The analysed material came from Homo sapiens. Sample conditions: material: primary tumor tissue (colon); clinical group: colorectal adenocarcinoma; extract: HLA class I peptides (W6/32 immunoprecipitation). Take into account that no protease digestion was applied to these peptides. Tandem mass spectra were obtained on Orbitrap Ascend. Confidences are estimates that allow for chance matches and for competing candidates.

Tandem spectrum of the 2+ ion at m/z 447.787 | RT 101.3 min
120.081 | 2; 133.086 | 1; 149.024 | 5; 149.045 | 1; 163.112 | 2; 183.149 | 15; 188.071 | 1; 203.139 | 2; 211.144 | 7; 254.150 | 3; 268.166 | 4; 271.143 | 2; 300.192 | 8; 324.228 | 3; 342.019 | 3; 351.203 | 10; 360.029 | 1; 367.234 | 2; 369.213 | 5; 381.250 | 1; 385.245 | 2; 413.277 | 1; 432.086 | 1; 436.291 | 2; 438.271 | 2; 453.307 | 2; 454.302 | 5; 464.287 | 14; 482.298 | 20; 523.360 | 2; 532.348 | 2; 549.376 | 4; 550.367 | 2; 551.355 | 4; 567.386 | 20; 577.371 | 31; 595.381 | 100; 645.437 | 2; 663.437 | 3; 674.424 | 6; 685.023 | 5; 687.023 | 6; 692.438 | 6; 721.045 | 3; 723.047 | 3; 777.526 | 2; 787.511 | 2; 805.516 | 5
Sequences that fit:
* LPIGTLPLA | very strong
Molecular formula: C43H75N9O11
Calculated mass: 893.5586 Da
Matched intensity: 78%
Species: Homo sapiens
Observed mass: 893.559 Da
Residues the ladder does not order: L1-P2
Fragment matches: 203.139 [y2] | 300.192 [y3] | 413.277 [y4] | 211.144 [b2] | 324.228 [b3] | 381.250 [b4] | 482.298 [b5] | 595.381 [b6] | 692.438 [b7] | 805.516 [b8] | 464.287 [b5-18] | 577.371 [b6-18] | 674.424 [b7-18] | 787.511 [b8-18] | 183.149 [a2] | 454.302 [a5] | 567.386 [a6] | 777.526 [a8] | 268.166 [PIG internal] | 369.213 [PIGT internal] | 385.245 [IGTL internal]